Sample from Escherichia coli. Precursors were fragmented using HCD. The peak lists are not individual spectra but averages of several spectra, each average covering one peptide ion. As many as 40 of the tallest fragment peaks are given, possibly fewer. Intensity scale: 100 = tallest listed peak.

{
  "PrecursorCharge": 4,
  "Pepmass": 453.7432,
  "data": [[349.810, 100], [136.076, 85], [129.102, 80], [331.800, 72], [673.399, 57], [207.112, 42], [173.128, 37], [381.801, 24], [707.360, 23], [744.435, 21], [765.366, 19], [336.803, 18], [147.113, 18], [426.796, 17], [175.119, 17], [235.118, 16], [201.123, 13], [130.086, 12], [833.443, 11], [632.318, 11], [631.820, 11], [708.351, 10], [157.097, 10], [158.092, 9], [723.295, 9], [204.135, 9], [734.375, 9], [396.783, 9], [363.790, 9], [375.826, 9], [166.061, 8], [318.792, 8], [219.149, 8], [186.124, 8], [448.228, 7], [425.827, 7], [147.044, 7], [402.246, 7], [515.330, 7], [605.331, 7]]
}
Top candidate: TKPHVNVGTIGH[Oxidation]VDHGK
Confidence: 0.45
Could also be: TKPHVNVGTIGHVDH[Oxidation]GK (0.45)
Peak identities (best match):
- 129.10: y1-H2O
- 130.09: y1-NH3
- 147.11: y1
- 186.12: y2-H2O
- 204.14: y2
- 708.35: y6
- 734.38: y14-H2O²⁺
- 765.37: y7